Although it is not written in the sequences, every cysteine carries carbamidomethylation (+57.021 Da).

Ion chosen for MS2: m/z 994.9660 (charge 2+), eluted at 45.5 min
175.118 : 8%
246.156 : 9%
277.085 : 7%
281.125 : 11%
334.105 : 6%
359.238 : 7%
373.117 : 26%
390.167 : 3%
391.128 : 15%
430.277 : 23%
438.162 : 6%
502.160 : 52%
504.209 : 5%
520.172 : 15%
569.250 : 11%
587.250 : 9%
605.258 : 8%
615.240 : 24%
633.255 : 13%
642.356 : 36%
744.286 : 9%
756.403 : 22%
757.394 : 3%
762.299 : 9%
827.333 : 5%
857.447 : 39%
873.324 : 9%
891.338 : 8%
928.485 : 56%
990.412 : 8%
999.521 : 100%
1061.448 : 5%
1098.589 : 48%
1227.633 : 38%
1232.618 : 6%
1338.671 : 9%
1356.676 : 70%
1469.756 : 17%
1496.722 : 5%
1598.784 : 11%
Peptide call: EGGM[Oxidation]EIEEVAATNPDALAR [near certain, 99%]
Modifications: oxidation on M4; Elemental formula: C81H133N23O33S; Matched intensity: 91%; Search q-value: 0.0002; Protein's organism: Frankia alni; Precursor neutral mass: 1987.917 Da
Peak annotations:
m/z 175.118: y1
m/z 246.156: y2
m/z 277.085: internal M[Oxidation]E
m/z 334.105: internal GM[Oxidation]E
m/z 359.238: y3
m/z 373.117: b4-H2O
m/z 390.167: internal M[Oxidation]EI
m/z 391.128: b4
m/z 430.277: y4
m/z 502.160: b5-H2O
m/z 520.172: b5
m/z 605.258: a6
m/z 615.240: b6-H2O
m/z 633.255: b6
m/z 642.356: y6
m/z 744.286: b7-H2O
m/z 756.403: y7
m/z 762.299: b7
m/z 857.447: y8
m/z 873.324: b8-H2O
m/z 891.338: b8
m/z 928.485: y9
m/z 990.412: b9
m/z 999.521: y10
m/z 1061.448: b10
m/z 1098.589: y11
m/z 1227.633: y12
m/z 1338.671: y13-H2O
m/z 1356.676: y13
m/z 1469.756: y14

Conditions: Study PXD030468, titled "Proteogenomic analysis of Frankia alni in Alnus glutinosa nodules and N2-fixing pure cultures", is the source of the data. Sample: Frankia alni. Proteogenomic comparison of the nitrogen-fixing actinobacterium Frankia alni in symbiosis (Alnus glutinosa root nodules, 21 days after inoculation) with nitrogen-replete pure cultures grown on propionate and ammonium. Proteins were quantified by spectral counting to find those more or less abundant in nodules. Sample conditions: strain: ACN14a. The protease here was trypsin. MS instrument: Q Exactive HF.